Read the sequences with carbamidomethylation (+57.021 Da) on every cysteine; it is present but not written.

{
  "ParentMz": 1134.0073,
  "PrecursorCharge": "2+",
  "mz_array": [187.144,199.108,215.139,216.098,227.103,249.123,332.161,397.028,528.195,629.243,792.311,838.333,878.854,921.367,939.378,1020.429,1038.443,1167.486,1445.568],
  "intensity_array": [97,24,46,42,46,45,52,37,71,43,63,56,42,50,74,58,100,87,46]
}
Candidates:
#1 TPEDGEYFVEYDGGNTFTIL, 90%
Formula: C103H143N21O37 | Calculated mass: 2265.9954 Da | Share of listed intensity explained: 83% | Cleavages seen: 7 of 19 | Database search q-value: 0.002 | Neutral mass: 2266.000 Da | Peptide ends: one end was not made by the enzyme
Assigned peaks:
187.144 → int TI-CO
199.108 → b2+
215.139 → int TI
216.098 → int NT
227.103 → int PE
249.123 → int TF
528.195 → int PEDGE
629.243 → b6+
792.311 → b7+
921.367 → b8-H2O+
939.378 → b8+
1020.429 → b9-H2O+
1038.443 → b9+
1167.486 → b10+
1445.568 → b12+

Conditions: The sample was sourced from Rattus norvegicus. The sample: method: nanoLC-MS/MS, data-dependent acquisition, label-free. Cleaved with trypsin.